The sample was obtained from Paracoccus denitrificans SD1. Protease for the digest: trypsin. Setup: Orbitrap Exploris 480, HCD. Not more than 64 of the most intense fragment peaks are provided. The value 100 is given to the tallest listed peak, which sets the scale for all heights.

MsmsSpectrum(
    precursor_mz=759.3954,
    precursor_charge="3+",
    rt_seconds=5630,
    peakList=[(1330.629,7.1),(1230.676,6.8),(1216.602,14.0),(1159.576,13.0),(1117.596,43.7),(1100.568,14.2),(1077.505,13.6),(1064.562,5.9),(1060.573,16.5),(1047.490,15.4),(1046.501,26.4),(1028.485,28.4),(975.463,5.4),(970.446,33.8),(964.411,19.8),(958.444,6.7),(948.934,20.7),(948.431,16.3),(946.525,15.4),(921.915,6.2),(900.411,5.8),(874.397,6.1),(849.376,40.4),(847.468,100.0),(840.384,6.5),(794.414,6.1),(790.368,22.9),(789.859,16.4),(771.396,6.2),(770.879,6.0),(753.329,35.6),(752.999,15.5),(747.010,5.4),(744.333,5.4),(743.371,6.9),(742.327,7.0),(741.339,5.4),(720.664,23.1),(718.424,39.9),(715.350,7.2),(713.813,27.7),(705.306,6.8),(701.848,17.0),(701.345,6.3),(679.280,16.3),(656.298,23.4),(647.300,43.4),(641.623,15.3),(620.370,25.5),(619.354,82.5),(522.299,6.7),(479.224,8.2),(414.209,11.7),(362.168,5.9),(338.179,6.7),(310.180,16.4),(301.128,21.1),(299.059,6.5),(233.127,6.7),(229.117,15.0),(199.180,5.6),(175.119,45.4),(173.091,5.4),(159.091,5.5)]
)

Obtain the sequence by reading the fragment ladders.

The neutral mass calculated from the precursor m/z 759.3954 and charge 3+ is 2275.164 Da.

Reading from the C-terminal end, the y series starts at water plus a proton (19.018):
y1 175.119: +156.101 = R
y2 338.179: +163.060 = Y
y4 522.299: +184.120 = perhaps A + L/I (order unknown)
y5 619.354: +97.055 = P
y6 718.424: +99.070 = V
y7 847.468: +129.044 = E
y8 946.525: +99.057 = V
y9 1060.573: +114.048 = N
y10 1117.596: +57.023 = G
y11 1230.676: +113.080 = L/I
MH+ - last y ion: 1045.50 = an unread stretch

b ladder, read from the N-terminal end, beginning with a proton (1.007):
b2 301.128: +300.121 = perhaps H + Y, or N + W (order unknown)
b3 414.209: +113.081 = L/I
b 743.371: +329.162 = an unread stretch
b 874.397: +131.026 = M
b 975.463: +101.066 = T
b 1046.501: +71.038 = A
b 1159.576: +113.075 = L/I
b 1216.602: +57.026 = G
b 1330.629: +114.027 = N

These singly charged ions give only part of the sequence: [300.121]L[329.162]MTALGNVEVP[184.120]YR. Any L could be I.

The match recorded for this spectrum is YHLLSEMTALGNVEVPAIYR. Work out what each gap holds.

300.121 = YH (calculated 300.122)
329.162 = LSE (calculated 329.159)
184.120 = AI (calculated 184.121)
The peptide's calculated mass is 2275.167 Da.

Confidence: very strong
Explained peaks: 173.091 internal TA; 175.119 y1; 229.117 internal VE; 301.128 b2; 310.180 y5^2; 338.179 y2; 414.209 b3; 479.224 b8-H2O^2; 522.299 y4; 619.354 y5; 715.350 b13^2; 718.424 y6; 743.371 b6; 770.879 b14-H2O^2; 847.468 y7; 874.397 b7; 946.525 y8; 975.463 b8; 1028.485 b9-H2O; 1046.501 b9; 1060.573 y9; 1100.568 y10-NH3; 1117.596 y10; 1159.576 b10; 1216.602 b11; 1230.676 y11; 1330.629 b12